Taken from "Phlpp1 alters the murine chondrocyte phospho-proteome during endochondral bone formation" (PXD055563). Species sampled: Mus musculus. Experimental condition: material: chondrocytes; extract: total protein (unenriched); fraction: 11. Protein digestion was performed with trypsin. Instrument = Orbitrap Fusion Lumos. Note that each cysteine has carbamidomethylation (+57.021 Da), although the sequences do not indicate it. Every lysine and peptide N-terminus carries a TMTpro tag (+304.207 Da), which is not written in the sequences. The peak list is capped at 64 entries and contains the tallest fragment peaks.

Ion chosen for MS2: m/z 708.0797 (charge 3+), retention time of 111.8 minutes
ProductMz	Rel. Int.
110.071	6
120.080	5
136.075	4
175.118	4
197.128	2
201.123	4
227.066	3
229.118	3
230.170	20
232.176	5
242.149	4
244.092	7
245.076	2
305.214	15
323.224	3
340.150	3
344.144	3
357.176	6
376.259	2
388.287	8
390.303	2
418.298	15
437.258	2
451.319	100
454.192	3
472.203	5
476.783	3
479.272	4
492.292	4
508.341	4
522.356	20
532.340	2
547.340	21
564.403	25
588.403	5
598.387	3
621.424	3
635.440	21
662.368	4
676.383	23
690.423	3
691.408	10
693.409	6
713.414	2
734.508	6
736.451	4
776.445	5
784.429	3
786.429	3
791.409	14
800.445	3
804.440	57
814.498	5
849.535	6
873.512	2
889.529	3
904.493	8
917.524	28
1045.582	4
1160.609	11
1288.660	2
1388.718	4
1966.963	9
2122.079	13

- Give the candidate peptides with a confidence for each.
  * LEEQLQDLDVALK, secure, 99%

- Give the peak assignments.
  451.32 -> y1 | 564.40 -> y2 | 635.44 -> y3 | 734.51 -> y4 | 849.54 -> y5 | 418.30 -> b1 | 547.34 -> b2 | 676.38 -> b3 | 804.44 -> b4 | 917.52 -> b5 | 1045.58 -> b6 | 1160.61 -> b7 | 1388.72 -> b9 | 786.43 -> b4-18 | 390.30 -> a1 | 776.45 -> a4 | 889.53 -> a5 | 201.12 -> int(DL-28) | 229.12 -> int(DL) | 242.15 -> int(QL) | 244.09 -> int(QD) | 344.14 -> int(DLD) | 357.18 -> int(LQD) | 472.20 -> int(QDLD) | 305.21 -> cleaved tag

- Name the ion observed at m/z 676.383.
  You are looking at b3 at m/z 676.383, which corresponds to the first 3 residues (LEE), charge 1+.